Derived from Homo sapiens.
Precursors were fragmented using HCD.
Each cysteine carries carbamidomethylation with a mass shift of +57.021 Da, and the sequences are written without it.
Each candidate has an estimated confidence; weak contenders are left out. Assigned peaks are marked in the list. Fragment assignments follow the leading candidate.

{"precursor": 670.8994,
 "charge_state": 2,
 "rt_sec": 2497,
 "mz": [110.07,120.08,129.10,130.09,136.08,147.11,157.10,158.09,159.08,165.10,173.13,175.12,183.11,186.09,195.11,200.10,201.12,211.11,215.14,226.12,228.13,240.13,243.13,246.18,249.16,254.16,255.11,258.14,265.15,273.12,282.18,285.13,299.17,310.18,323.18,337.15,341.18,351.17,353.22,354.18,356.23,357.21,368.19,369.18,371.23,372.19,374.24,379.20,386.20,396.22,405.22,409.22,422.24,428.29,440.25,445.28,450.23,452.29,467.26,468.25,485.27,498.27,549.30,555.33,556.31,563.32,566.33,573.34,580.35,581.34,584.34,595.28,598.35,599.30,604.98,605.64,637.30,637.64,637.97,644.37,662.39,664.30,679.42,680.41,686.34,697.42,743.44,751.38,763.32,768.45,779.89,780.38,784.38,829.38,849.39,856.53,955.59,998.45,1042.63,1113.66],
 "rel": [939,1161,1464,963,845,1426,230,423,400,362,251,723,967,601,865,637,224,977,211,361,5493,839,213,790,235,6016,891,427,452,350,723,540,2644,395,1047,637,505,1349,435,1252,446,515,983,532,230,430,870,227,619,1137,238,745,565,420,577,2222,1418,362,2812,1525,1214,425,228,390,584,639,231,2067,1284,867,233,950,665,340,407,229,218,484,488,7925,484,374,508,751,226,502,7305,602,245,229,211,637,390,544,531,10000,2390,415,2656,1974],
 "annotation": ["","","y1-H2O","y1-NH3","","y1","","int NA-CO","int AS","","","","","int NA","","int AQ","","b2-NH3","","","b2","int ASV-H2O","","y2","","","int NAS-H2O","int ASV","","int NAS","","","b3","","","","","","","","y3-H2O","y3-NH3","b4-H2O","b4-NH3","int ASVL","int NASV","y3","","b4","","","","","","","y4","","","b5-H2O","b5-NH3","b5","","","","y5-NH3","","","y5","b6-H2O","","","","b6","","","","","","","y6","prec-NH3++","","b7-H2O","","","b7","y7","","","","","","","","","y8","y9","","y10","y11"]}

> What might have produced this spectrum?
LNASVLVAQAQVK
Posterior probability: 99%

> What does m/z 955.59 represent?
Ion y9 is the peak at m/z 955.59: the last 9 residues (VLVAQAQVK), charge 1+.